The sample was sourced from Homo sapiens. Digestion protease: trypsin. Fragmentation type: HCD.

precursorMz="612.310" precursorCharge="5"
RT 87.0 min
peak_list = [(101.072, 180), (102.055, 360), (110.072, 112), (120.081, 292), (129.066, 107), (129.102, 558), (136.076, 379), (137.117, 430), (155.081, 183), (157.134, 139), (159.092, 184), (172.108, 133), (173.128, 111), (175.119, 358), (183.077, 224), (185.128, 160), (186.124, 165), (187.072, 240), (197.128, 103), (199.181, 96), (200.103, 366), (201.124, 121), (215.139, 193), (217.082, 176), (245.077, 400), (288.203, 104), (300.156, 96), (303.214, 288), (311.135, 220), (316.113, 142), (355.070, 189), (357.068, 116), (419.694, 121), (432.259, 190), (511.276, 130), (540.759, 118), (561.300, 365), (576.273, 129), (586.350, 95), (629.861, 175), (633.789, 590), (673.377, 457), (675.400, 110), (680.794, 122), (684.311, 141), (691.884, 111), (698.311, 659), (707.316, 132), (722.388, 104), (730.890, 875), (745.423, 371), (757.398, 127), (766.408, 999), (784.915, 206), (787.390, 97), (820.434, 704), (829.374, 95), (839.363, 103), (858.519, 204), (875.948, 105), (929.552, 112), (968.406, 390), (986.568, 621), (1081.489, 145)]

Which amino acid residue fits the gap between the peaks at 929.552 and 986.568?
A difference of 57.016 is observed; it matches glycine (G), residue mass 57.021.

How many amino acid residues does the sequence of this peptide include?
A total of 28 residues.

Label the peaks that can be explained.
y(15)++ = 766.408, y(14)++ = 730.890, b(12)-H2O++ = 698.311, y(9)+ = 986.568, b(11)-H2O++ = 633.789, y(13)++ = 673.377, DE internal = 245.077, b(8)-NH3+ = 968.406, y(6)+ = 745.423, b(2)+ = 200.103, y(4)+ = 561.300, immonium E = 102.055, y(1)+ = 175.119, y(2)+ = 303.214, AD internal = 187.072, b(2)-NH3+ = 183.077, b(3)-NH3+ = 311.135, y(3)+ = 432.259, a(1)+ = 101.072, DE-CO internal = 217.082, y(12)++ = 629.861, GK internal = 186.124, LA internal = 185.128, b(9)-NH3+ = 1081.489, ADE internal = 316.113, LA-CO internal = 157.134, a(2)+ = 172.108, b(12)++ = 707.316, y(15)+++ = 511.276, b(10)-H2O++ = 576.273, y(15)-H2O++ = 757.398, b(7)-H2O++ = 419.694, b(9)-H2O++ = 540.759, y(8)+ = 929.552, GA internal = 129.066, b(7)-NH3+ = 839.363, LAD internal = 300.156, y(11)++ = 586.350

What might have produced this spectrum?
QAQQERDELADEIAN[+0.9840]SSGKGALALEEKR
Probability: 0.99

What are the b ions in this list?
b2 and b12.

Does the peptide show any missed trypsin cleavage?
After R6, K19 and K27; 3 in total.